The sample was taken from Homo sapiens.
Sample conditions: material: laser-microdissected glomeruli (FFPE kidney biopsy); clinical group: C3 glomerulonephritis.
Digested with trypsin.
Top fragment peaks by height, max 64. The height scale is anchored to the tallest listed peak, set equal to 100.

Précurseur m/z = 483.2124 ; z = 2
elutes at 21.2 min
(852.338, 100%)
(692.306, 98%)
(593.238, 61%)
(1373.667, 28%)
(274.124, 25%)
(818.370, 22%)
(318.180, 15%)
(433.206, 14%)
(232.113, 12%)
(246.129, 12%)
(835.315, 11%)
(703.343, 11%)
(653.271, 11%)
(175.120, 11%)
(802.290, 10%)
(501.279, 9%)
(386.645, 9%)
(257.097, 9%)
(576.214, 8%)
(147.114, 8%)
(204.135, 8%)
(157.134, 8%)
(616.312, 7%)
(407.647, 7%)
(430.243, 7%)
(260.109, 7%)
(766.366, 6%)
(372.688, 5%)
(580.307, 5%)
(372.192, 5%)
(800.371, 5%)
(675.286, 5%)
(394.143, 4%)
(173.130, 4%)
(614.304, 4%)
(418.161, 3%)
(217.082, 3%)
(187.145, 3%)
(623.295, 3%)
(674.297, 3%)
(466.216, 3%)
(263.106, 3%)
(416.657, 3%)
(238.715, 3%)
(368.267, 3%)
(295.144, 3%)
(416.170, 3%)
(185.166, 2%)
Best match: IC[+57.0215]VC[+57.0215]DNGK
Probability: 99%
Modifications: carbamidomethylation on C2 and carbamidomethylation on C4 | Precursor error: -0.4 ppm
Interpreted peaks: 147.114 (y1), 204.135 (y2), 232.113 (internal C[+57.0215]V-CO), 246.129 (a2), 260.109 (internal C[+57.0215]V), 274.124 (b2), 318.180 (y3), 418.161 (y7-NH3^2), 433.206 (y4), 576.214 (y5-NH3), 593.238 (y5), 674.297 (y6-H2O), 675.286 (y6-NH3), 692.306 (y6), 802.290 (b7-NH3), 835.315 (y7-NH3), 852.338 (y7)
Apparently also in the isolation window: FDSDAASPR/2 at m/z 483.22, with 175.120 (y1), 263.106 (b2), 430.243 (y4), 501.279 (y5), 616.312 (y6), 703.343 (y7), 818.370 (y8)